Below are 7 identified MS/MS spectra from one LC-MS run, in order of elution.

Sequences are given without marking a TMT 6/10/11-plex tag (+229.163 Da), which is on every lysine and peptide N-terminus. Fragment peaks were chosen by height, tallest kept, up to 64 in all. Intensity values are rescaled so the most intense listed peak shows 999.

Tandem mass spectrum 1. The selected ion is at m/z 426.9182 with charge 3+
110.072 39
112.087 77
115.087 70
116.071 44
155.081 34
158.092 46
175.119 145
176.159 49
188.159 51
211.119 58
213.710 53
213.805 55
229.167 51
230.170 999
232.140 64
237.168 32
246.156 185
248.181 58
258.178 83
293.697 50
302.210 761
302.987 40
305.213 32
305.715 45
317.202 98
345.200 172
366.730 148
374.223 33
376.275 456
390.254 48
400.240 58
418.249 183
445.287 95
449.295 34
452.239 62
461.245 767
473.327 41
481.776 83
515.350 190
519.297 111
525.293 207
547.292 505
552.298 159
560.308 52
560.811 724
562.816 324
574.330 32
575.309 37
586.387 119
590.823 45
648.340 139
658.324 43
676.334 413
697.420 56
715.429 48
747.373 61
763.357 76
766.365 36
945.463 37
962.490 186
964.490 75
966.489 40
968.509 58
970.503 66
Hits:
* STEEARK	0.99
Mods: only the fixed ones; Monoisotopic mass: 1277.7345 Da; Mass error: -1.4 ppm; Bond coverage: 6 of 6; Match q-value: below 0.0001; Order not fixed by the main ion series: none
Matched peaks: 376.275 is y1; 302.210 is y3^2; 366.730 is y4^2; 481.776 is y6^2; 317.202 is b1; 418.249 is b2; 547.292 is b3; 676.334 is b4; 747.373 is b5; 452.239 is b6^2; 515.350 is y2-17; 258.178 is y2-17^2; 586.387 is y3-17; 293.697 is y3-17^2; 715.429 is y4-17; 400.240 is b2-18; 658.324 is b4-18; 390.254 is a2; 519.297 is a3; 648.340 is a4; 112.087 is immonium R-17; 230.170 is intact tag

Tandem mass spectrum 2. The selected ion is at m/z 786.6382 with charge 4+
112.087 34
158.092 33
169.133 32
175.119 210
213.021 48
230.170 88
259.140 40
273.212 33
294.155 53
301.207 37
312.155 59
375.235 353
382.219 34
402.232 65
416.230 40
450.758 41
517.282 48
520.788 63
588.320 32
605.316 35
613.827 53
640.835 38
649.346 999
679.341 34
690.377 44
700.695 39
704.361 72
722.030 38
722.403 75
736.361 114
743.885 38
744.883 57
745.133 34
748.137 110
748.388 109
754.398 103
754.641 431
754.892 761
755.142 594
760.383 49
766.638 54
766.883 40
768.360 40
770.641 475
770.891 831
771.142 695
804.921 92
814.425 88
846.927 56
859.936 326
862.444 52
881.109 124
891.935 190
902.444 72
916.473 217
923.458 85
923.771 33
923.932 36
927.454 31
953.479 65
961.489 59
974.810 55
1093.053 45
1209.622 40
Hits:
* ASEASRPM(ox)M(ox)AQNPVDAPGRPEVTDVTR	0.90
Mods: oxidation on M8 and oxidation on M9; Monoisotopic mass: 3142.5338 Da; Mass error: -3.2 ppm; Bond coverage: 12 of 26; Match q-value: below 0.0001; Order not fixed by the main ion series: S2-E3, S5-R6, P7-M9, A10-N12, P13-D15, P17-R19, P20-E21, V22-D24, V25-T26
Matched peaks: 175.119 is y1; 375.235 is y3; 690.377 is y6; 916.473 is y8; 613.827 is y11^2; 649.346 is y12^2; 804.921 is y15^2; 961.489 is y18^2; 301.207 is b1; 517.282 is b3; 588.320 is b4; 416.230 is b6^2; 768.360 is b12^2; 923.932 is b15^2; 923.771 is b24^3; 158.092 is y1-17; 259.140 is y2-17; 1209.622 is y11-17; 605.316 is y11-17^2; 640.835 is y12-17^2; 814.425 is b6-17; 273.212 is a1; 770.641 is p-64^4; 312.155 is int PVD; 382.219 is int APGR; 112.087 is immonium R-17; 230.170 is intact tag; 770.891 is p-64^4 isotope; 771.142 is p-64^4 2nd isotope

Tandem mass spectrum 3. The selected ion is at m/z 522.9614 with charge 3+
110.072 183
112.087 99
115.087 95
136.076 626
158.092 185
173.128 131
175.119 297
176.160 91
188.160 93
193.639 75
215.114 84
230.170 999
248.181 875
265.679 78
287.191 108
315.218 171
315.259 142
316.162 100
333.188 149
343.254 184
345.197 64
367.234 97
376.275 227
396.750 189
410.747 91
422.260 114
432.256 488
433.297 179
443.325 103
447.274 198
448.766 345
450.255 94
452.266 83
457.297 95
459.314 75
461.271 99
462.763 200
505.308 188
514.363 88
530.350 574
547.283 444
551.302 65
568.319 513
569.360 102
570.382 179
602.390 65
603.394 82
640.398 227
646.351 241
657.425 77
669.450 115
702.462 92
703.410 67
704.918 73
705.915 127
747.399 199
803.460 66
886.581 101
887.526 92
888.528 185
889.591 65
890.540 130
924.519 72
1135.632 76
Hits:
* RVTAYTVDVTGR	0.99
Mods: only the fixed ones; Monoisotopic mass: 1565.8728 Da; Mass error: -6.7 ppm; Bond coverage: 8 of 11; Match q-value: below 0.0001; Order not fixed by the main ion series: V2-A4, T10-G11
Matched peaks: 175.119 is y1; 333.188 is y3; 432.256 is y4; 547.283 is y5; 646.351 is y6; 747.399 is y7; 193.639 is b1^2; 657.425 is b4; 410.747 is b5^2; 461.271 is b6^2; 1135.632 is b8; 568.319 is b8^2; 158.092 is y1-17; 215.114 is y2-17; 316.162 is y3-17; 569.360 is b3-17; 640.398 is b4-17; 803.460 is b5-17; 452.266 is b6-18^2; 112.087 is immonium R-17; 136.076 is immonium Y; 230.170 is intact tag

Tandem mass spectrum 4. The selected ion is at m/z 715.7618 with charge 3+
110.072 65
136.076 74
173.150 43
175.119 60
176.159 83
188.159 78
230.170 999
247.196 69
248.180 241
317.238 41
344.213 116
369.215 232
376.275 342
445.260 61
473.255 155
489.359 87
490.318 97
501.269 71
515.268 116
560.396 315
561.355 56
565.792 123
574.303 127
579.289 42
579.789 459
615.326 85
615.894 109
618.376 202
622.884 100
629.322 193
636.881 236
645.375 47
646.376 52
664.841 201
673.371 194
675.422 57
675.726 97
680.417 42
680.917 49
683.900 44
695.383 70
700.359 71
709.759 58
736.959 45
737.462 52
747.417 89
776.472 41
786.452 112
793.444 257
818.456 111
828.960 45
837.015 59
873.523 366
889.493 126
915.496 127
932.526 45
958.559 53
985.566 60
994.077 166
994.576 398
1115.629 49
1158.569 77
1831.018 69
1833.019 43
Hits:
* NETVIEKPTDALK	0.99
Mods: only the fixed ones; Monoisotopic mass: 2144.2661 Da; Mass error: -1.2 ppm; Bond coverage: 12 of 12; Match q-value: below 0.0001; Order not fixed by the main ion series: none
Matched peaks: 376.275 is y1; 489.359 is y2; 560.396 is y3; 675.422 is y4; 776.472 is y5; 873.523 is y6; 615.894 is y7^2; 680.417 is y8^2; 736.959 is y9^2; 837.015 is y11^2; 344.213 is b1; 473.255 is b2; 574.303 is b3; 673.371 is b4; 786.452 is b5; 915.496 is b6; 636.881 is b7^2; 793.444 is b10^2; 828.960 is b11^2; 445.260 is a2; 645.375 is a4; 709.759 is p-18^3; 230.170 is intact tag; 680.917 is y8^2 isotope; 737.462 is y9^2 isotope

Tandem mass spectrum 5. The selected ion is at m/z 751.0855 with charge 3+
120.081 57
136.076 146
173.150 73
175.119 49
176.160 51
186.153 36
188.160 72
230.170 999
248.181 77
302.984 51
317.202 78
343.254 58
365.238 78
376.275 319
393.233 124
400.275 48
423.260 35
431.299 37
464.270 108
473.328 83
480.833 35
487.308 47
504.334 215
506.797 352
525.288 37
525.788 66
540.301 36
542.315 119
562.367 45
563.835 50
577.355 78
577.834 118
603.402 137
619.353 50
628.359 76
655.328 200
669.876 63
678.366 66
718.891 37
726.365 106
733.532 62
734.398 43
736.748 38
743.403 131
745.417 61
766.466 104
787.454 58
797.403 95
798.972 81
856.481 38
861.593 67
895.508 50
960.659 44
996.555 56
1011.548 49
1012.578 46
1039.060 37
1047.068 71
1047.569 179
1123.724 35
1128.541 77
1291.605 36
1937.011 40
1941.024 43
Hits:
* YFDAATTEYVQKK	0.99
Mods: only the fixed ones; Monoisotopic mass: 2250.2505 Da; Mass error: -7.0 ppm; Bond coverage: 10 of 12; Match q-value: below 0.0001; Order not fixed by the main ion series: T6-E8
Matched peaks: 376.275 is y1; 733.532 is y2; 861.593 is y3; 431.299 is y3^2; 960.659 is y4; 480.833 is y4^2; 1123.724 is y5; 562.367 is y5^2; 798.972 is y10^2; 856.481 is y11^2; 393.233 is b1; 540.301 is b2; 655.328 is b3; 726.365 is b4; 797.403 is b5; 1128.541 is b8; 1291.605 is b9; 365.238 is a1; 745.417 is p-17^3; 120.081 is immonium F; 136.076 is immonium Y; 230.170 is intact tag

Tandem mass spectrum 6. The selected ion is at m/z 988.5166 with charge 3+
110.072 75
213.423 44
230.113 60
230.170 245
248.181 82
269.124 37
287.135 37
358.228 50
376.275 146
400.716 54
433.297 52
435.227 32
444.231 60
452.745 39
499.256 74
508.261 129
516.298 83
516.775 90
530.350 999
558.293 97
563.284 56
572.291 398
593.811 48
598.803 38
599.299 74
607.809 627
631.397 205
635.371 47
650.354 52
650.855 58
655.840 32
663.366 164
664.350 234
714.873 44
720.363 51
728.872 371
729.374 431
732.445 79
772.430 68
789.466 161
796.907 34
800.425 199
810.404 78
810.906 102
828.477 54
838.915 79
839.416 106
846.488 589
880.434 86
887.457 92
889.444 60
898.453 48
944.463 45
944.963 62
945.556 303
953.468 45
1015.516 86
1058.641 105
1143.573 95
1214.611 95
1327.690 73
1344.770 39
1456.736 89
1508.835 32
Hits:
* QGTFHSQQALEYGTQLVGGTTPGK	0.99
Mods: only the fixed ones; Monoisotopic mass: 2962.5554 Da; Mass error: -9.3 ppm; Bond coverage: 22 of 23; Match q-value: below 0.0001; Order not fixed by the main ion series: G2-T3
Matched peaks: 376.275 is y1; 433.297 is y2; 530.350 is y3; 631.397 is y4; 732.445 is y5; 789.466 is y6; 846.488 is y7; 945.556 is y8; 1058.641 is y9; 1344.770 is y12; 358.228 is b1; 516.298 is b3; 663.366 is b4; 800.425 is b5; 400.716 is b5^2; 887.457 is b6; 444.231 is b6^2; 1015.516 is b7; 508.261 is b7^2; 1143.573 is b8; 572.291 is b8^2; 1214.611 is b9; 607.809 is b9^2; 1327.690 is b10; 664.350 is b10^2; 1456.736 is b11; 728.872 is b11^2; 810.404 is b12^2; 838.915 is b13^2; 889.444 is b14^2; 953.468 is b15^2; 828.477 is y7-18; 635.371 is y11-18^2; 435.227 is b6-18^2; 499.256 is b7-18^2; 563.284 is b8-18^2; 598.803 is b9-18^2; 599.299 is b9-17^2; 655.840 is b10-17^2; 720.363 is b11-17^2; 880.434 is b14-18^2; 944.463 is b15-18^2; 944.963 is b15-17^2; 772.430 is a5; 230.113 is int TQ; 269.124 is int GTQ-18; 287.135 is int GTQ; 110.072 is immonium H; 230.170 is intact tag; 729.374 is b11^2 isotope; 810.906 is b12^2 isotope; 839.416 is b13^2 isotope

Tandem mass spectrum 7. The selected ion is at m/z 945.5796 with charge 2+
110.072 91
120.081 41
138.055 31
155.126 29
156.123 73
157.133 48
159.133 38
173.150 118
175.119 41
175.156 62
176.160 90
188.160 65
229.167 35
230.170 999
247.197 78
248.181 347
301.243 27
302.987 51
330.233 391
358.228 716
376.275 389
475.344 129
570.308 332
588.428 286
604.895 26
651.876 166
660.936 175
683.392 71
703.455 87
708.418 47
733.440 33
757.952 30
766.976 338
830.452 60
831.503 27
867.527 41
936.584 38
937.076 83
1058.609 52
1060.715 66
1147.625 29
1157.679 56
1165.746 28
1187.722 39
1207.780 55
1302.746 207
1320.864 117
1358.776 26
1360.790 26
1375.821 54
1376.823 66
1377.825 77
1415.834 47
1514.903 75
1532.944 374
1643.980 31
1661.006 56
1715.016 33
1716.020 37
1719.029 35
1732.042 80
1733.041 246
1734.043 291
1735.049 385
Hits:
* QPDLFKDIVK	0.99
Mods: only the fixed ones; Monoisotopic mass: 1889.1595 Da; Mass error: -7.8 ppm; Bond coverage: 8 of 9; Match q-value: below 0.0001; Order not fixed by the main ion series: P2-D3
Matched peaks: 376.275 is y1; 475.344 is y2; 588.428 is y3; 703.455 is y4; 1060.715 is y5; 1207.780 is y6; 1320.864 is y7; 660.936 is y7^2; 1532.944 is y9; 766.976 is y9^2; 358.228 is b1; 570.308 is b3; 683.392 is b4; 830.452 is b5; 1187.722 is b6; 1302.746 is b7; 651.876 is b7^2; 1415.834 is b8; 708.418 is b8^2; 1514.903 is b9; 757.952 is b9^2; 330.233 is a1; 936.584 is p-18^2; 937.076 is p-17^2; 733.440 is int DLFK; 120.081 is immonium F; 230.170 is intact tag

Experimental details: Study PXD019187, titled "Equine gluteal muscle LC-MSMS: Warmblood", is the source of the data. Biological source: Equus caballus. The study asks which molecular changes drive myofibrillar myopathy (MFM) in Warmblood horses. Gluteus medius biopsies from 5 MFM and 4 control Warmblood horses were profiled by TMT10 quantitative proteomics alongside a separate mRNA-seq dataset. Conditions of this sample: strain: Warmblood; material: gluteus medius muscle; mixed groups: myofibrillar myopathy and control horses in one TMT10 set; extract: RIPA buffer protein extract, tryptic peptides. Protein cleavage by trypsin. Spectrometer: Q Exactive HF.